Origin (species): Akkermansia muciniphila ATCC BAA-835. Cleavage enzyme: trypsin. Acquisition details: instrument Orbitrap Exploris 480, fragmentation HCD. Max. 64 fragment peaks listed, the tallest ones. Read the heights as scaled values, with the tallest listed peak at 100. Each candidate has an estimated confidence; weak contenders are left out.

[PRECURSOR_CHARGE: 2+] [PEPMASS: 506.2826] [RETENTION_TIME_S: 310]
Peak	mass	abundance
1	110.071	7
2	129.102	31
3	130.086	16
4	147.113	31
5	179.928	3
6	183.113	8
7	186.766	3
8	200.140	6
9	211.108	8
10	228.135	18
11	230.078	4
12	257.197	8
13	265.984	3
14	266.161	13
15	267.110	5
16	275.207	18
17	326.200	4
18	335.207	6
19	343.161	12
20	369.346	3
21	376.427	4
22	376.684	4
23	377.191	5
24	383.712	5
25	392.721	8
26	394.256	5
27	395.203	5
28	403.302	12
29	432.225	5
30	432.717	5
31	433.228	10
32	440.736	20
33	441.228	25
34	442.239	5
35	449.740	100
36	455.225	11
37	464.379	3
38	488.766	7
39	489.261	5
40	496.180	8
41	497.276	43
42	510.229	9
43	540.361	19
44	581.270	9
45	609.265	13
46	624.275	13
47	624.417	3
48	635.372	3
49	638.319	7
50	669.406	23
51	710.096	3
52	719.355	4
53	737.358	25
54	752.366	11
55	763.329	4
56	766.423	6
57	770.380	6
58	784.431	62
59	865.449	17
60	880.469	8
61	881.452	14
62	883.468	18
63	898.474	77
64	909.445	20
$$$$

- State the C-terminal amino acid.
  K = lysine.

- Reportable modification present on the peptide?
  No modifications to list.

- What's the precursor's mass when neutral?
  1010.551 Da, the result of (m/z minus 1.00728) times 2.

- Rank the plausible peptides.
  1) INDEHKKK: 99%

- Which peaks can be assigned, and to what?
  110.071	immonium H
129.102	y1-H2O
130.086	y1-NH3
147.113	y1
200.140	a2
211.108	b2-NH3
228.135	b2
230.078	int. ND
257.197	y2-H2O
266.161	int. HK
267.110	int. EH
275.207	y2
326.200	y5-H2O^2+
335.207	y5^2+
343.161	b3
377.191	int. EHK-H2O
383.712	y6-H2O^2+
392.721	y6^2+
394.256	int. HKK
395.203	int. EHK
403.302	y3
433.228	b7^2+
440.736	y7-H2O^2+
441.228	y7-NH3^2+
449.740	y7^2+
496.180	int. NDEH
497.276	prec-H2O^2+
510.229	int. DEHK
540.361	y4
581.270	a5
609.265	b5
669.406	y5
719.355	b6-H2O
737.358	b6
766.423	y6-H2O
784.431	y6
865.449	b7
880.469	y7-H2O
881.452	y7-NH3
898.474	y7

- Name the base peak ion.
  The identity of the m/z 449.740 peak is y7^2+: the last 7 residues (NDEHKKK), charge 2+.

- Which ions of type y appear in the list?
  y1, y2, y3, y4, y5, y6 and y7.